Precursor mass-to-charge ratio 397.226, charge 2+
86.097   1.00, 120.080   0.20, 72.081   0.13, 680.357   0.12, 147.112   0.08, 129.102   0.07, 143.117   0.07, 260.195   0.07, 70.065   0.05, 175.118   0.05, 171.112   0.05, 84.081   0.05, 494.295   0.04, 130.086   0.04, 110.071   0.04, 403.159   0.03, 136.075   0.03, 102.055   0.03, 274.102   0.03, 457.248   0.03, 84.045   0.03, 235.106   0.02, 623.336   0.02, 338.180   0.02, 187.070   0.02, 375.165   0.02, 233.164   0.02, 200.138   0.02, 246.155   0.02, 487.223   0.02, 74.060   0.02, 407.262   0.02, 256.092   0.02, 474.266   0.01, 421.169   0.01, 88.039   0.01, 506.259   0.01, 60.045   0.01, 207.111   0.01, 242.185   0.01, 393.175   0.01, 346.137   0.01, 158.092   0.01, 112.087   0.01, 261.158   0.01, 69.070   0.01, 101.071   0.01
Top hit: LGESFLK
Conf.: confident, 99%
Modifications: none
Formula: C37H60N8O11
Matched intensity: 78%
Cleavages seen: 6 of 6
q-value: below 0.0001
From protein: Uncharacterized protein (PHATRDRAFT_42672, B7FP48)
Position in protein: 86-92
Taxon: Phaeodactylum tricornutum
Neutral mass: 792.437 Da
Stretches of unproven order: none
What each peak is:
86.097  immonium L/I
120.080  immonium F
680.357  y(6)
147.112  y(1)
129.102  y(1)-18
143.117  a(2)
260.195  y(2)
171.112  b(2)
84.081  immonium K-17
494.295  y(4)
130.086  y(1)-17
102.055  immonium E
274.102  int GES
84.045  immonium E-18
235.106  int SF
623.336  y(5)
187.070  int GE
233.164  int FL-28
407.262  y(3)
256.092  int GES-18
421.169  int GESF
60.045  immonium S
207.111  int SF-28
242.185  y(2)-18
261.158  int FL

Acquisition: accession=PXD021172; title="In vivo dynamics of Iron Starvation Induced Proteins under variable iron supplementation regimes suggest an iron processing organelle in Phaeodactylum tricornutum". Organism(s): Phaeodactylum tricornutum. Recorded for this sample: material: cells. Digested with trypsin. Acquired on Q Exactive Plus.